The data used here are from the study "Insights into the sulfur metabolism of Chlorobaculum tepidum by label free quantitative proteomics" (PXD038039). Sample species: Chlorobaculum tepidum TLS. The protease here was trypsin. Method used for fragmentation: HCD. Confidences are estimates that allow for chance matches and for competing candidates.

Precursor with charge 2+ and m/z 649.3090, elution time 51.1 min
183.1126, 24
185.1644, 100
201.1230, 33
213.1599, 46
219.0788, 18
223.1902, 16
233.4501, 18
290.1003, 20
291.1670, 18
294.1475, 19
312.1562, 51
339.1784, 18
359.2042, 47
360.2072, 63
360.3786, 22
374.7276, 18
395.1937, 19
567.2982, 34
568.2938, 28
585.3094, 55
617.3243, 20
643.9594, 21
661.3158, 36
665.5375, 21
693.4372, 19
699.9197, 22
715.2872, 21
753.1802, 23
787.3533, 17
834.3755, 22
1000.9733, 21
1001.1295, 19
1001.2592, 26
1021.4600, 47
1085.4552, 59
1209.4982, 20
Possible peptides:
- VLSM[Oxidation]QESQTMK (0.30)
- VLSMQESQTM[Oxidation]K (0.25)
The doubt is over which residue is modified.
Assignments (top candidate):
185.1644  a2
213.1599  b2
834.3755  y7-NH3
1021.4600  y9-CH4SO
1085.4552  y9